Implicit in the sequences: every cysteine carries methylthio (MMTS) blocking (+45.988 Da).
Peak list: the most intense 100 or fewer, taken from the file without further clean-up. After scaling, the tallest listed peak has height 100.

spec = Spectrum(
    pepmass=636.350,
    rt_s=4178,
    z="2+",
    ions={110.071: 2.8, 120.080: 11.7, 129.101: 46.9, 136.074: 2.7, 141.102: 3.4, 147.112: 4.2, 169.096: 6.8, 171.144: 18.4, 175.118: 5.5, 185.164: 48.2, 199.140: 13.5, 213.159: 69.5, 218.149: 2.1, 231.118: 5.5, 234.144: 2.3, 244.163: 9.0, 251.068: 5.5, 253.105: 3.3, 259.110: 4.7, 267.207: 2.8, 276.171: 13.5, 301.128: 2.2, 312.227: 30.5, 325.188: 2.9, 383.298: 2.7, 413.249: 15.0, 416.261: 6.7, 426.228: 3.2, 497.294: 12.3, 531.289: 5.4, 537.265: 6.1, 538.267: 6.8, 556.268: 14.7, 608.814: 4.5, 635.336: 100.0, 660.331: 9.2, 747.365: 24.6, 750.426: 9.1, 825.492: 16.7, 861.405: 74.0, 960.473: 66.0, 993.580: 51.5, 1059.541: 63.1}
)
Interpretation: LVVVNSEDQLR
Posterior probability: 0.99
Mods: none
Molecular formula: C54H94N16O19
Monoisotopic mass: 1270.6881 Da
Share of listed intensity explained: 50%
Bond coverage: 8 of 10
Protein match: ZP domain-containing protein (HPBE_LOCUS23173, A0A183GKF4)
Taxon: Heligmosomoides polygyrus
Order not fixed by the main ion series: L1-V2, Q9-L10
Annotated peaks: y1 175.118, y3 416.261, y4 531.289, y5 660.331, y6 747.365, y7 861.405, y8 960.473, y9 1059.541, b2 213.159, b3 312.227, a2 185.164

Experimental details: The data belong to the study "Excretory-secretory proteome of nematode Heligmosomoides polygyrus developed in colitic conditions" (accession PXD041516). The sample was obtained from Heligmosomoides polygyrus bakeri. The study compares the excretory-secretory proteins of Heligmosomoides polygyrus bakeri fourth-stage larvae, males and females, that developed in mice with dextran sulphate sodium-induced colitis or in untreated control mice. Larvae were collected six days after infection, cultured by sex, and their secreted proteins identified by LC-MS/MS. Experimental condition: material: excretory-secretory products; time: L4 stage (6 days post infection). The digest was prepared with trypsin. Data acquired on LTQ Orbitrap Elite.